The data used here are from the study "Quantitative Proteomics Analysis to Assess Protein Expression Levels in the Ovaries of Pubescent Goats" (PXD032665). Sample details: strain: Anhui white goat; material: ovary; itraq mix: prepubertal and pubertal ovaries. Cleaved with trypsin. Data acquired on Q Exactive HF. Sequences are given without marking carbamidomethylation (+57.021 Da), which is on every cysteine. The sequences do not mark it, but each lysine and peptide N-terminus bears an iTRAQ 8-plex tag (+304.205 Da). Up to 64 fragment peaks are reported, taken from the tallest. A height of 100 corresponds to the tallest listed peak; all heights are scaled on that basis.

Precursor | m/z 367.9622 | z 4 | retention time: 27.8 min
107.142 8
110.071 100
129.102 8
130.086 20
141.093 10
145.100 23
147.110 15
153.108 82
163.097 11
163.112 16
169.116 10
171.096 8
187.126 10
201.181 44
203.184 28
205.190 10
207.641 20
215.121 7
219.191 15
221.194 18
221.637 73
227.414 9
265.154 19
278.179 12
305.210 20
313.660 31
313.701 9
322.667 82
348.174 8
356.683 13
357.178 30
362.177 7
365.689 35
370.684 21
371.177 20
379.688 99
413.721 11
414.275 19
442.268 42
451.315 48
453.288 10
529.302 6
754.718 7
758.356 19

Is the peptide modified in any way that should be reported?
None.

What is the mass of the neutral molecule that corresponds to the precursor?
1467.820 Da = 4 × (m/z − 1.00728).

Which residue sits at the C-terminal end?
K (lysine).

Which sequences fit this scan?
HSDNLFK
P(correct): 90%
Also possible: none

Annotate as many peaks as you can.
110.07 → Imm-H
379.69 → b4++
322.67 → b3++
221.64 → b1++
451.32 → y1
442.27 → b1
313.66 → b3-H2O++
370.68 → b4-H2O++
305.21 → intact tag
371.18 → b4-NH3++
265.15 → b2++
414.28 → a1
529.30 → b2

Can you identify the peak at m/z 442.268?
At m/z 442.268: b1, corresponding to the first residue (H), charge 1+.

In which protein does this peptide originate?
Syndecan (SDC2, A0A8C2PAF2), residues 445 to 451.